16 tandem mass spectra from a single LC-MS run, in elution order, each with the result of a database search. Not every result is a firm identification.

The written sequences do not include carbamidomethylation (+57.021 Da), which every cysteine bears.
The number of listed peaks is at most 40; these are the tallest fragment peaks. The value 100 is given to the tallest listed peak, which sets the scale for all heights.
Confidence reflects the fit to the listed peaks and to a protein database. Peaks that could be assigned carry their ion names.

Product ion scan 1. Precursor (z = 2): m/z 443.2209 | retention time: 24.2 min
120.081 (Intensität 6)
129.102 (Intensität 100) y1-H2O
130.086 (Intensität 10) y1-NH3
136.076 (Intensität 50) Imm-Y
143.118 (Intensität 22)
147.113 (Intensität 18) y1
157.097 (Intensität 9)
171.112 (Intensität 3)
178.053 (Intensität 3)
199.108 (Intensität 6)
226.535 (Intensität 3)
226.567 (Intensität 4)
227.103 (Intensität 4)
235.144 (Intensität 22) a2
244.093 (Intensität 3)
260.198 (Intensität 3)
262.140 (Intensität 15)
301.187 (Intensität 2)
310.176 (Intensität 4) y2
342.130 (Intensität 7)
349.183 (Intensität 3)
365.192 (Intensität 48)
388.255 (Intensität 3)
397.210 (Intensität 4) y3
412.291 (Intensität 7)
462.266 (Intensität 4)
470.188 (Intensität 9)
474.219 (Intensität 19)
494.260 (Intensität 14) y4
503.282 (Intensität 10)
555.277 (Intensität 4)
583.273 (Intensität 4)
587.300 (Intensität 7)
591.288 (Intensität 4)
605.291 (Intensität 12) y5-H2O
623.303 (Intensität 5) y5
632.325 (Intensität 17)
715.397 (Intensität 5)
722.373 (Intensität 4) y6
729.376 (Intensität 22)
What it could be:
1. YVEPSYK 0.99
Likely interfering peptide: GVPEDQLK, 2+, precursor 443.24. Ions: b2 157.097 | y2 260.198 | y3 388.255 | y4 503.282 | y5 632.325 | y6 729.376

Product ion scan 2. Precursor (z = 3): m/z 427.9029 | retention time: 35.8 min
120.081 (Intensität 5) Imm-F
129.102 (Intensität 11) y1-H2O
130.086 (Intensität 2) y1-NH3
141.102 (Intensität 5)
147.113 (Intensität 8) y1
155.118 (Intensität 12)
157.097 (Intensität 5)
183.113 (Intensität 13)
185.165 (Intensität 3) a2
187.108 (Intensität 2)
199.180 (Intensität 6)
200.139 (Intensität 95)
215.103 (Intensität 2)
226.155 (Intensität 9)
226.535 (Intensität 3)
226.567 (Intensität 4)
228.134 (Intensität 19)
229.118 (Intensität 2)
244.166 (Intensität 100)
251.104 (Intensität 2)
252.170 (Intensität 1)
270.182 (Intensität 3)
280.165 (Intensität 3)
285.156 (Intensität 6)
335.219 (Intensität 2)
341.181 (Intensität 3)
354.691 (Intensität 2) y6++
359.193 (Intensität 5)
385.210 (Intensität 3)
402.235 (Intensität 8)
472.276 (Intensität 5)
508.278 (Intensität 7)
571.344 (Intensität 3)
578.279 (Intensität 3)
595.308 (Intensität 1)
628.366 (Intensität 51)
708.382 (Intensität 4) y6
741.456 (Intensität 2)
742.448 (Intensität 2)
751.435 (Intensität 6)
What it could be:
1. IVDVFPAHQQK 0.60
2. something unlisted 0.40
Likely interfering peptide: NIGVIDPK, 2+, precursor 428.25. Ions: b2 228.134 | y2 244.166 | b3 285.156 | y3 359.193 | y4 472.276 | y5 571.344 | y6 628.366 | y7 741.456

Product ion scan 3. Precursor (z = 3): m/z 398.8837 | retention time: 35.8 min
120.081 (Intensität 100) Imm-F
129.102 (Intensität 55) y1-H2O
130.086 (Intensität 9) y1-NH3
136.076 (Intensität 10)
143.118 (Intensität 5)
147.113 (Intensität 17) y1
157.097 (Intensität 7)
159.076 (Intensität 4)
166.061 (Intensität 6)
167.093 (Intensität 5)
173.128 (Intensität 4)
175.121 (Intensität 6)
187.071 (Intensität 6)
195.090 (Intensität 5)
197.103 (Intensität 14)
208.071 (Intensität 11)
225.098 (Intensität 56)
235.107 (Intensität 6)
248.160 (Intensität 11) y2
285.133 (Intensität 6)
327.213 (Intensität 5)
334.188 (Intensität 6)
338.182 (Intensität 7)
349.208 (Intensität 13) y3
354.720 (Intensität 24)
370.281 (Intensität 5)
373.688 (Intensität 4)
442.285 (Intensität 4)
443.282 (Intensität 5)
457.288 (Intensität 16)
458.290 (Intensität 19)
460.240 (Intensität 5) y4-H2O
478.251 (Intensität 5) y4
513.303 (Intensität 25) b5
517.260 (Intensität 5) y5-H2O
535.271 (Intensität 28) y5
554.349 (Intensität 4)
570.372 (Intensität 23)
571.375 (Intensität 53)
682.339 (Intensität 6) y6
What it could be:
1. KLGVDFGETTK 0.99

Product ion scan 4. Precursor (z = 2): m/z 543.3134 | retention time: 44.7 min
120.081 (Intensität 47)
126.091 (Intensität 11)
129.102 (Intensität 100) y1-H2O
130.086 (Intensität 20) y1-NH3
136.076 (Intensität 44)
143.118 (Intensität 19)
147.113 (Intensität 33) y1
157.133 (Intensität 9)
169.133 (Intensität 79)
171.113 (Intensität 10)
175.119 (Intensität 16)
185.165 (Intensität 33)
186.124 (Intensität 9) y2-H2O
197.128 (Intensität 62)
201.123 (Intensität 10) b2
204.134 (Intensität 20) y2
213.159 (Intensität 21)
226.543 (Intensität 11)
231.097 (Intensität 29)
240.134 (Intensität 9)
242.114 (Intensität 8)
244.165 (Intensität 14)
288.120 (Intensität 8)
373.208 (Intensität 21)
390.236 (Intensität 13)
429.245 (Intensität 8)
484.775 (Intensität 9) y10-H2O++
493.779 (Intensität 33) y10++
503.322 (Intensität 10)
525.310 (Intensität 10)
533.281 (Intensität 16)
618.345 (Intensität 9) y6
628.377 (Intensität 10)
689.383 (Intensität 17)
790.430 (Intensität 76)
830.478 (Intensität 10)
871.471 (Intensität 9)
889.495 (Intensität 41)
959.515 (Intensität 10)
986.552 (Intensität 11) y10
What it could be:
1. VTPGLSIVDGK 0.99

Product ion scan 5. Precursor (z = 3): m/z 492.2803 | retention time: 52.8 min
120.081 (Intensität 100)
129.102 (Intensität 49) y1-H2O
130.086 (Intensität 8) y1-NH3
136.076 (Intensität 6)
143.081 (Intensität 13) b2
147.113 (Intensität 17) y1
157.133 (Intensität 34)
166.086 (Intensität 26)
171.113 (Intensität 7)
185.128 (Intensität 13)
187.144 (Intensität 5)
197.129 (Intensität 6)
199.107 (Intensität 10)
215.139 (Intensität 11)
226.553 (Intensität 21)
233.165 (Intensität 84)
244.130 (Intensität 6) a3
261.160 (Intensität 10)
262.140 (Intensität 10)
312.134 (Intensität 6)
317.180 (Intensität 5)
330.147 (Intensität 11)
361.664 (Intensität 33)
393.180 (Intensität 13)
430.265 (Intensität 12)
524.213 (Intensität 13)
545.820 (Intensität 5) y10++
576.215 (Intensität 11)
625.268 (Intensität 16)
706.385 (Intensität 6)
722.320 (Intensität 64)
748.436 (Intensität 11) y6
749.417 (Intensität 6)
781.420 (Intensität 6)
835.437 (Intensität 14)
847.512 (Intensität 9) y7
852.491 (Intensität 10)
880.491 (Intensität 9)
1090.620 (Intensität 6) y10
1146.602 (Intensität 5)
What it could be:
1. AAELSGVVLCVTKK 0.90

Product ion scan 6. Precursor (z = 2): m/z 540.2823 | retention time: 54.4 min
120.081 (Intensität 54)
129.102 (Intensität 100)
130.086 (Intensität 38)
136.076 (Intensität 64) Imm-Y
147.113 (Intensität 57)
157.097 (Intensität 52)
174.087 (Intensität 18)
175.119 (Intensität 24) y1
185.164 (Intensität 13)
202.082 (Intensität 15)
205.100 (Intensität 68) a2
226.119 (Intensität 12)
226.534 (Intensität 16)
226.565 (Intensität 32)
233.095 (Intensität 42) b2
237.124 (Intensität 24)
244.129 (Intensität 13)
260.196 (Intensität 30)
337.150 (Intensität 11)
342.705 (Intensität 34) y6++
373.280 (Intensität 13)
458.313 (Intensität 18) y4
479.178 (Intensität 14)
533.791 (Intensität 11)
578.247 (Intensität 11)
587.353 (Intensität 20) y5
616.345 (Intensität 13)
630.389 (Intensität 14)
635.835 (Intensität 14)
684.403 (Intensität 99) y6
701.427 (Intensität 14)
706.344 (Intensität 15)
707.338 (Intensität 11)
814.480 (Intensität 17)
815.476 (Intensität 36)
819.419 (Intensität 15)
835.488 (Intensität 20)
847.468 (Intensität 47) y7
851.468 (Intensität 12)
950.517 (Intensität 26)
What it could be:
1. TMYPEAVLR 0.99

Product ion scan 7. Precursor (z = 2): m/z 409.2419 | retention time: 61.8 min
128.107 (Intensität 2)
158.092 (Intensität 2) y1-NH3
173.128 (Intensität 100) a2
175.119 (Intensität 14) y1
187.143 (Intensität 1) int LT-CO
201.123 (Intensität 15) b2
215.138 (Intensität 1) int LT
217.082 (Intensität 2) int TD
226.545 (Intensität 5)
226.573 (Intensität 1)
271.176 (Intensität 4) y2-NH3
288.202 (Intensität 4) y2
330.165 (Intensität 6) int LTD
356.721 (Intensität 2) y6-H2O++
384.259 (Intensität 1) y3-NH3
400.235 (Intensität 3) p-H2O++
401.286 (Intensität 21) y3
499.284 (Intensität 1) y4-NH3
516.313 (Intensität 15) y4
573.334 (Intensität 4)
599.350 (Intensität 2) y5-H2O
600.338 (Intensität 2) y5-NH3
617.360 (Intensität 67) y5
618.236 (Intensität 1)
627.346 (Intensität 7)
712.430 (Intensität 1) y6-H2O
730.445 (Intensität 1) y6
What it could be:
1. SLTDLIR 0.99

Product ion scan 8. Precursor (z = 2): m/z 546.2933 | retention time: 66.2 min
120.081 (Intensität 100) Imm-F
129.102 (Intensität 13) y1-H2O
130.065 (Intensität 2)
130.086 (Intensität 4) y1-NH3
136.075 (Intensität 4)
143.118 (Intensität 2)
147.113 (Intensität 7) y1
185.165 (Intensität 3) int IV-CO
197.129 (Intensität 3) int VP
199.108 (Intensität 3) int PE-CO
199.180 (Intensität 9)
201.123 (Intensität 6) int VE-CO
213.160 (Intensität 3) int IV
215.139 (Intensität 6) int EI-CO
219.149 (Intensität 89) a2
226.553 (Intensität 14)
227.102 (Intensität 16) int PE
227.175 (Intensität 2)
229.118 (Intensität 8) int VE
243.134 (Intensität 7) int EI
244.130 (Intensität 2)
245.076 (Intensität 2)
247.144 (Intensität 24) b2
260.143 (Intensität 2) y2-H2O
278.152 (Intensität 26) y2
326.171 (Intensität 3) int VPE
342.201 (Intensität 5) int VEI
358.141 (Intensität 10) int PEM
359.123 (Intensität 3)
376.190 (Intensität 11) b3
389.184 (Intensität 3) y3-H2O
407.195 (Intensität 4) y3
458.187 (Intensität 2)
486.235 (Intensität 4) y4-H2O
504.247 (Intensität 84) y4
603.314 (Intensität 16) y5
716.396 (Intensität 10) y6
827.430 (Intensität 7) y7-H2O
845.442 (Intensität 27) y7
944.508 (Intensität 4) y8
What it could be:
1. FVEIVPEMK 0.99

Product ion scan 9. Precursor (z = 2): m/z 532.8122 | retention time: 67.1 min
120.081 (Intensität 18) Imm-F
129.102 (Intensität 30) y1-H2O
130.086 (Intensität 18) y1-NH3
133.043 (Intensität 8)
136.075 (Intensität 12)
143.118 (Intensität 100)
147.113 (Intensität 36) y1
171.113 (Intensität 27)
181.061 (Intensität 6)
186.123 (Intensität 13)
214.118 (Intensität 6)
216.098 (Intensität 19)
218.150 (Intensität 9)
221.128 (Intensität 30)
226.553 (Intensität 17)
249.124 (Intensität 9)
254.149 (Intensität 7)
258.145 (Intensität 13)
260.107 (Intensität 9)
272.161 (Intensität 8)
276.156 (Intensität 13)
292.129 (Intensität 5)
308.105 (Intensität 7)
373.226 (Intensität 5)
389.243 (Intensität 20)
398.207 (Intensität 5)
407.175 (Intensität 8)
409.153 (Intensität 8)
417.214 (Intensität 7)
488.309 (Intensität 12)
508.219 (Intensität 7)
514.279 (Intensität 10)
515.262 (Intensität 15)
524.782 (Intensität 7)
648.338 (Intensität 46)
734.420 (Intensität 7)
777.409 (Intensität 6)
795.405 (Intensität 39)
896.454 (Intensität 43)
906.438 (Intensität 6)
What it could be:
1. KLDLAMFVK 0.60
2. LGTEKAFVAK picked at isotope +1 0.10
3. something unlisted 0.30
The fragments do not clearly separate these candidates.
Likely interfering peptide: GLTFCVLEK, 2+, precursor 533.78. Ions: b2 171.113 | b3 272.161 | y2 276.156 | y4 488.309 | y5 648.338 | y6 795.405 | y7 896.454

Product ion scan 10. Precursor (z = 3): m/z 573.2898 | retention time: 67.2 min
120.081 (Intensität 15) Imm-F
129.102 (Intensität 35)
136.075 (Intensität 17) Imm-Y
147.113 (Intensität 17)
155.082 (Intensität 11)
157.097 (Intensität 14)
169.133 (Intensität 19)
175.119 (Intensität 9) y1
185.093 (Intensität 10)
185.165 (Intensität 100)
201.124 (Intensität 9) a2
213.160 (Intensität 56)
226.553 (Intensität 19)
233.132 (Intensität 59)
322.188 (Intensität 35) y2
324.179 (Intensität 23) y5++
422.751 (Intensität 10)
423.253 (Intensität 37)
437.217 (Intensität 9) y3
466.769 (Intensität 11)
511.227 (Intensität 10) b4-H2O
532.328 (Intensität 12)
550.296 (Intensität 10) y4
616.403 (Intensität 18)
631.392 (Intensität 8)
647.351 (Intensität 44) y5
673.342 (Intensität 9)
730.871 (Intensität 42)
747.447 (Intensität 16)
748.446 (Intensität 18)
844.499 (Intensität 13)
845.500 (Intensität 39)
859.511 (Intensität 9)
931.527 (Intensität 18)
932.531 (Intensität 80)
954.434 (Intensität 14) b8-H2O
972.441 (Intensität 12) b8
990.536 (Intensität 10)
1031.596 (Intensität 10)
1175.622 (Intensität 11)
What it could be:
1. EVYHIQSDVPLDFR 0.90
Likely interfering peptide: IVSPMSGVILK, 2+, precursor 572.34. Ions: y1 147.113 | b2 213.160 | y6 616.403 | y7 747.447 | y8 844.499 | y9 931.527

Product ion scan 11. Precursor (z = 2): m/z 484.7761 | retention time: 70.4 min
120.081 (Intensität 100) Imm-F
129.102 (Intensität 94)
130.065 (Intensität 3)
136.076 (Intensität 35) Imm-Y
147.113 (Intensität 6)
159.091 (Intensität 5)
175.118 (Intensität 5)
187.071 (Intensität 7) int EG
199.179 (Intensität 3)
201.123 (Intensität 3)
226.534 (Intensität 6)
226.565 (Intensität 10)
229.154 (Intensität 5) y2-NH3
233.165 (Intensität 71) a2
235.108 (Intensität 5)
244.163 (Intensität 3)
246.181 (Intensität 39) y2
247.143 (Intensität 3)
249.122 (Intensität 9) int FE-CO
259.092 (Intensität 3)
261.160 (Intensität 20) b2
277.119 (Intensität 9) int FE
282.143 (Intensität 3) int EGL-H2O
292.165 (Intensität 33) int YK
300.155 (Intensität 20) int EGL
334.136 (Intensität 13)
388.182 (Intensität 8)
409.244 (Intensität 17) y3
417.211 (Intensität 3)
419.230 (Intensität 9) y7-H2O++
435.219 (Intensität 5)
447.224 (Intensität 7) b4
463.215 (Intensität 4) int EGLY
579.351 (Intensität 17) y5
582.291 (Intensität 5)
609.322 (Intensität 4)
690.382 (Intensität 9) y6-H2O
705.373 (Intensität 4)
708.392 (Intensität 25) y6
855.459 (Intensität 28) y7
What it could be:
1. IFEGLYKV 0.99

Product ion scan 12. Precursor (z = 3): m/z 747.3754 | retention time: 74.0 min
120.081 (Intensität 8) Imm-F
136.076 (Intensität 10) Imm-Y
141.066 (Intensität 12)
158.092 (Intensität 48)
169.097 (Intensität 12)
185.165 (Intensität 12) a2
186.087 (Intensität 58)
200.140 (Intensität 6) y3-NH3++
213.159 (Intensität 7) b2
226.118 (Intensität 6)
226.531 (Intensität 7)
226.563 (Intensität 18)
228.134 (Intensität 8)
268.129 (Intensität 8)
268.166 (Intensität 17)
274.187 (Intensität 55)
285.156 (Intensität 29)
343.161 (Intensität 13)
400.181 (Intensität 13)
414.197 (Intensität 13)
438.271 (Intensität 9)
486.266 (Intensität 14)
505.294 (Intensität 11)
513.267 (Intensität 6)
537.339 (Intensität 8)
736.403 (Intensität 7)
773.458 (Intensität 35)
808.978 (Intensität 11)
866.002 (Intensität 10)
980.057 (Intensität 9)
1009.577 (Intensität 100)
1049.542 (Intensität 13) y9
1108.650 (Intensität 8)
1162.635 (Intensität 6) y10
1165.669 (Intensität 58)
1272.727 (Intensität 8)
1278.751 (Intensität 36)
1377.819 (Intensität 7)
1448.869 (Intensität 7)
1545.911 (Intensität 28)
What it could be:
1. VLNLCSNNYLGFANDERLK 0.60
2. something unlisted 0.40

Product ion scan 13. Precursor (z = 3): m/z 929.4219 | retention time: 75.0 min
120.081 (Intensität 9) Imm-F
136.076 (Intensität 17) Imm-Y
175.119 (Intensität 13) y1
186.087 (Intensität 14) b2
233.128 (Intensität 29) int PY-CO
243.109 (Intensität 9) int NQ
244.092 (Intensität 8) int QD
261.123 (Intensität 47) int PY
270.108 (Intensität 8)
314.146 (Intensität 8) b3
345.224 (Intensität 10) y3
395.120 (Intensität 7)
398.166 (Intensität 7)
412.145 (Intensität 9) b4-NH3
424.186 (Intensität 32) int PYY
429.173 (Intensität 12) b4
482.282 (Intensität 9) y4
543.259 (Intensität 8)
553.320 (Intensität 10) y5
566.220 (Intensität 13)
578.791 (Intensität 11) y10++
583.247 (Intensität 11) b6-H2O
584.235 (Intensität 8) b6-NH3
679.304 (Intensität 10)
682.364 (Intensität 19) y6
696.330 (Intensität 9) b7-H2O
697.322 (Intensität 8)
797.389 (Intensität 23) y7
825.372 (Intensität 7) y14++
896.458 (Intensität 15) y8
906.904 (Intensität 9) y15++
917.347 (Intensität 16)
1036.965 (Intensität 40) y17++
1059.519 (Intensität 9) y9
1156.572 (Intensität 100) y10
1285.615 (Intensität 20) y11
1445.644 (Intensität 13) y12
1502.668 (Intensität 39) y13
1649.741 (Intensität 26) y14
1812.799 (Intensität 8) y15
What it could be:
1. ANQDATIPYYFGCEPYVDEAHAVR 0.99

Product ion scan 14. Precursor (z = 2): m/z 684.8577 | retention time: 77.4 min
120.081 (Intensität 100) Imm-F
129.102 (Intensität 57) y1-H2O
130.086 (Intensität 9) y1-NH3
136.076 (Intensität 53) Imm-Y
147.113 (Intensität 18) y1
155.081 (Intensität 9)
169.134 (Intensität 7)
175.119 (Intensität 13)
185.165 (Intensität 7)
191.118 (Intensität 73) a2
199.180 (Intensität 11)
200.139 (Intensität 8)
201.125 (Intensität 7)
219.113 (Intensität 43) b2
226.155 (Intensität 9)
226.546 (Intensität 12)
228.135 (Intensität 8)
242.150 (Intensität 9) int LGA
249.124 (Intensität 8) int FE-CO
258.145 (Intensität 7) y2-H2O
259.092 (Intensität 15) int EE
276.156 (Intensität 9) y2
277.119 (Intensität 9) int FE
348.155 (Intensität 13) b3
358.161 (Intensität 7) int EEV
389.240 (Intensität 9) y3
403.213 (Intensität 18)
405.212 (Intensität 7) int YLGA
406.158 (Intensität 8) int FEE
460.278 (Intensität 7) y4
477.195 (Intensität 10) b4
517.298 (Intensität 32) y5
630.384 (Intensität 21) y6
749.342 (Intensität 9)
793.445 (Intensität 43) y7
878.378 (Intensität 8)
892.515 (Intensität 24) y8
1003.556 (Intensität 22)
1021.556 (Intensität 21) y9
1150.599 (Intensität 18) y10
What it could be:
1. AFEEVYLGALEK 0.99

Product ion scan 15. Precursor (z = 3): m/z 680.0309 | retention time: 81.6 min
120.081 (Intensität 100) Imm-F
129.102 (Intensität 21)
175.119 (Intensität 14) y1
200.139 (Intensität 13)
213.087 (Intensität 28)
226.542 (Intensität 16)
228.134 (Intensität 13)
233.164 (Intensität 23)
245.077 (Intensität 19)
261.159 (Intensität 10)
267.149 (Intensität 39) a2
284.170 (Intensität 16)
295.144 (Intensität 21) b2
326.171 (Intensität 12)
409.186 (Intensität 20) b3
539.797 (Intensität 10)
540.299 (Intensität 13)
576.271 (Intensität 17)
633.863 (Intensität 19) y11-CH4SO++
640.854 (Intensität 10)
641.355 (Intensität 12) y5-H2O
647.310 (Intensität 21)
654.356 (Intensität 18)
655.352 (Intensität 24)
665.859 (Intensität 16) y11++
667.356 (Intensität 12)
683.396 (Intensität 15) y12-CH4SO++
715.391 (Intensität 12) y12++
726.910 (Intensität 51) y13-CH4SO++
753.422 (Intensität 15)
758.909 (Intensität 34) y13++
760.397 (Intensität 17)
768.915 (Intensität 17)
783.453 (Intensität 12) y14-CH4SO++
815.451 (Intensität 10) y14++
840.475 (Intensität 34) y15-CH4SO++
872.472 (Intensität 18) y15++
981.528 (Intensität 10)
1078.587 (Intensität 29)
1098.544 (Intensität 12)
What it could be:
1. FFNISVGITM[Oxidation]PREELLR 0.90

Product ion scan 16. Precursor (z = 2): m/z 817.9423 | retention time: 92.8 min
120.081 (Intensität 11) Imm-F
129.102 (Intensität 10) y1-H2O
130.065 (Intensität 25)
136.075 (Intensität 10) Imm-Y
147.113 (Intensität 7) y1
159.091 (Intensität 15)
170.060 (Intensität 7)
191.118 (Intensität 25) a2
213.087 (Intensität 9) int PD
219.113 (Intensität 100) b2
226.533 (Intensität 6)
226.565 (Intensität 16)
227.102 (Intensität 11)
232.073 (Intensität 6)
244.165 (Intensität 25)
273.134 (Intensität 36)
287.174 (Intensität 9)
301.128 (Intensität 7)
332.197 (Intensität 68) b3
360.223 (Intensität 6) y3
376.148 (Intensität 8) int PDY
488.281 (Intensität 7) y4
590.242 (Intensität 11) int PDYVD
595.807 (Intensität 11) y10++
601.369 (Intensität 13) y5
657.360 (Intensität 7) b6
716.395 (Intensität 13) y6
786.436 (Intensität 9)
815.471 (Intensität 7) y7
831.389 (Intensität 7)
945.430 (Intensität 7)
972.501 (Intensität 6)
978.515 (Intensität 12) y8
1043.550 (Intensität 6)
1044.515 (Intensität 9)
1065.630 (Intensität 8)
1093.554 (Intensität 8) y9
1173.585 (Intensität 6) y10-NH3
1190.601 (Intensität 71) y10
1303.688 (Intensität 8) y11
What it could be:
1. AFLLPDYVDIQNVK 0.99

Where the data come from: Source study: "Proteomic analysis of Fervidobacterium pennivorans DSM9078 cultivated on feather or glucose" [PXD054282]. Species sampled: Fervidobacterium pennivorans DSM 9078. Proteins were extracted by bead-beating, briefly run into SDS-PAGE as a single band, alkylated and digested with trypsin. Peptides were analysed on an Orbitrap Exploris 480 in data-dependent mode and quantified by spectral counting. Recorded for this sample: strain: DSM 9078; genome: CP003260. Enzyme used for proteolysis: trypsin. Note that the instrument was Orbitrap Exploris 480.